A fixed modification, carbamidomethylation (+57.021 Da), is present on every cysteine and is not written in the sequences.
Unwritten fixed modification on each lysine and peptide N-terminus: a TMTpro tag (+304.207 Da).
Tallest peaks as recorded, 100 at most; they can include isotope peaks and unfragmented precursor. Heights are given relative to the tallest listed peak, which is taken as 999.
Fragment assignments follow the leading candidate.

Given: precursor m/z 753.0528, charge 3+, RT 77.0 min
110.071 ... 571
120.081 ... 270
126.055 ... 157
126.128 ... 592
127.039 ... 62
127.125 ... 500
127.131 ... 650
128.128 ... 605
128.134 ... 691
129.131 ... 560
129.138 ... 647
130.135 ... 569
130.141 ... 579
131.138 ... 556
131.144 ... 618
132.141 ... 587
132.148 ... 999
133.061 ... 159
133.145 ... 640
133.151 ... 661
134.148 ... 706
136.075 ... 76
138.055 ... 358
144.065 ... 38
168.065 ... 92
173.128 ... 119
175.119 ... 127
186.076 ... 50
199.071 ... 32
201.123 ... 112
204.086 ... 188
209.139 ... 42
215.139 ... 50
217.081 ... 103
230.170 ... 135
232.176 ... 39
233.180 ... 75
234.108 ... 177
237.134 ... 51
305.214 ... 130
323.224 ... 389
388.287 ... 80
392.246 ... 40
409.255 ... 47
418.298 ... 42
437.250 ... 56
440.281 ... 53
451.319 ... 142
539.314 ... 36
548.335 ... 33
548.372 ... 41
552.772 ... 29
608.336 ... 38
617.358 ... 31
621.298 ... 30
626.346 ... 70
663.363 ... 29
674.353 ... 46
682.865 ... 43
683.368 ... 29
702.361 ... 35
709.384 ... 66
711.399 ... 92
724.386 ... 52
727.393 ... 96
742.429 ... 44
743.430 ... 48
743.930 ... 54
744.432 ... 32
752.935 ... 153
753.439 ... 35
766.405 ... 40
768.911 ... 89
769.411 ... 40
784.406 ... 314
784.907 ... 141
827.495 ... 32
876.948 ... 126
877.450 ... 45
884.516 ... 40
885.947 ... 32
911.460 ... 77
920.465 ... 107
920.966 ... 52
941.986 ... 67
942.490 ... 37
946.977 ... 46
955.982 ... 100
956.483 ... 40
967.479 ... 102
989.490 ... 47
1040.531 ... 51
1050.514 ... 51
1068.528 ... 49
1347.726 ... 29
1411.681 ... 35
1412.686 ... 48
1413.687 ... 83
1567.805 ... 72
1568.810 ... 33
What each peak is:
120.08  immonium F
126.13  tag reporter
127.13  tag reporter
127.13  tag reporter
128.13  tag reporter
128.13  tag reporter
129.13  tag reporter
129.14  tag reporter
130.14  tag reporter
130.14  tag reporter
131.14  tag reporter
131.14  tag reporter
132.14  tag reporter
132.15  tag reporter
133.15  tag reporter
133.15  tag reporter
134.15  tag reporter
217.08  y(2)-NH3
234.11  y(2)
305.21  whole tag
392.25  b(1)
539.31  b(2)
608.34  b(3)-H2O
626.35  b(3)
663.36  internal DKD
709.38  b(4)-H2O
711.40  b(7)^2
727.39  b(4)
768.91  b(8)^2
769.41  b(8)^2+i
876.95  b(10)^2
877.45  b(10)^2+i
911.46  b(11)-H2O^2
920.47  b(11)^2
920.97  b(11)^2+i
946.98  b(12)-H2O^2
955.98  b(12)^2
956.48  b(12)^2+i
989.49  b(6)
Best match: SFSTFDKDTDSAITN (confident)
Elemental formula: C86[13C]14H155N19[15N]4O35
Precursor mass error: -1.8 ppm
Intensity explained: 69%
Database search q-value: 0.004
Source protein: Tenascin (TNC, P24821)
Species: Homo sapiens
Measured neutral mass: 2256.137 Da
Specificity: one end was not made by the enzyme

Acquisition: The sample was sourced from Homo sapiens. Protease: trypsin. Mass spectrometer: Orbitrap Exploris 480. Fragmentation method: HCD.